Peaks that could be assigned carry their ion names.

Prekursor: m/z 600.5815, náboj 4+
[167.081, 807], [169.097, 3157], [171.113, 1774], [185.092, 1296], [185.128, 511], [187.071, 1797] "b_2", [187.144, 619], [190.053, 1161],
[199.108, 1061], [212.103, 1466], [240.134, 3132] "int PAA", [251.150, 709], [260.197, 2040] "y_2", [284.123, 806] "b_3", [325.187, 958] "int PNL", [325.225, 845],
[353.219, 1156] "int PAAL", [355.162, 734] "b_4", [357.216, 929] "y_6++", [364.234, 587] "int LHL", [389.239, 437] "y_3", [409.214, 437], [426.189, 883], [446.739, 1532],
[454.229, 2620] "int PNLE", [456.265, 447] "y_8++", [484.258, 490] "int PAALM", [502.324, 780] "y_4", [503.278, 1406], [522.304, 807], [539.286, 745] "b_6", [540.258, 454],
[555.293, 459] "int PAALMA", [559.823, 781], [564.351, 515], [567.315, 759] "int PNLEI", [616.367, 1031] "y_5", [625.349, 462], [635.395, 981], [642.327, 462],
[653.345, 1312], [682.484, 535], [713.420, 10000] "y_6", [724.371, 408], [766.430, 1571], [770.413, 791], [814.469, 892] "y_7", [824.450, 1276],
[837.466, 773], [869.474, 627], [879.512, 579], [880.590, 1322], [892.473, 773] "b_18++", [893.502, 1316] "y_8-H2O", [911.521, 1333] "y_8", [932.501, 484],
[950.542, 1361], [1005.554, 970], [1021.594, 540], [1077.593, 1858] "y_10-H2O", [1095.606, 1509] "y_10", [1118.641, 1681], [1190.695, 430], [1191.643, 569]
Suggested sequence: ADPAALMASLHLLPSPTPNLEIK - firm
Mods: none
Mass error: +1.6 ppm
Intensity explained: 50%
Source protein: Retinal dehydrogenase 2 (ALDH1A2, O94788)
Protein positions: 14-36
Order taken from the database: A1-D2, A5-L6, M7-L13, P14-S15, I22-K23

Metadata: Source organism: Homo sapiens. The sample: material: cell line; strain: COV318. Protease for the digest: trypsin. The technique used to fragment the peptides was HCD.